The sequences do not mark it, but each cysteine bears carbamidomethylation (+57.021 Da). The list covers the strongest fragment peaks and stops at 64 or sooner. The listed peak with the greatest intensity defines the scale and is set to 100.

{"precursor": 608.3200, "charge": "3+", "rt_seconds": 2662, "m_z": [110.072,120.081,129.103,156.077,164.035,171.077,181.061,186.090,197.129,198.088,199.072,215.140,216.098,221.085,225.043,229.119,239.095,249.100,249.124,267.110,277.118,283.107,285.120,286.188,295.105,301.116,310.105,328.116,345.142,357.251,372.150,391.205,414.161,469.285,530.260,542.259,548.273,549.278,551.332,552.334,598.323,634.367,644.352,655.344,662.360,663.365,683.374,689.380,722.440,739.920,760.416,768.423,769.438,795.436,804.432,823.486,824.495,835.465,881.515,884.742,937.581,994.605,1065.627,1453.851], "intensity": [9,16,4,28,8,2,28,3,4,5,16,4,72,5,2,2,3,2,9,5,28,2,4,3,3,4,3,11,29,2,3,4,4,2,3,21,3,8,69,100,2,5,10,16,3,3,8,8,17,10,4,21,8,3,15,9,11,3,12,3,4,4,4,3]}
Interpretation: SQEIDGQALLLLKEEH [90%]
Mods: none | Chemical formula: C79H131N21O28 | Mass error: -5.0 ppm | Explained intensity: 43% | Backbone bonds with an ion: 12 of 15 | Source protein: Polyhomeotic-like protein 1 (PHC1, P78364) | Taxon: Homo sapiens | Observed mass: 1821.938 Da
Interpreted peaks: 156.077 is y1 | 285.120 is y2 | 414.161 is y3 | 542.259 is y4 | 655.344 is y5 | 768.423 is y6 | 881.515 is y7 | 994.605 is y8 | 1065.627 is y9 | 683.374 is y12(2+) | 739.920 is y13(2+) | 804.432 is y14(2+) | 216.098 is b2 | 345.142 is b3 | 267.110 is y2-18 | 795.436 is y14-18(2+) | 198.088 is b2-18 | 199.072 is b2-17 | 328.116 is b3-17 | 186.090 is internal GQ | 229.119 is internal ID | 301.116 is internal DGQ | 372.150 is internal DGQA | 110.072 is immonium H

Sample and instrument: Organism(s): Homo sapiens. Which fragmentation method? HCD.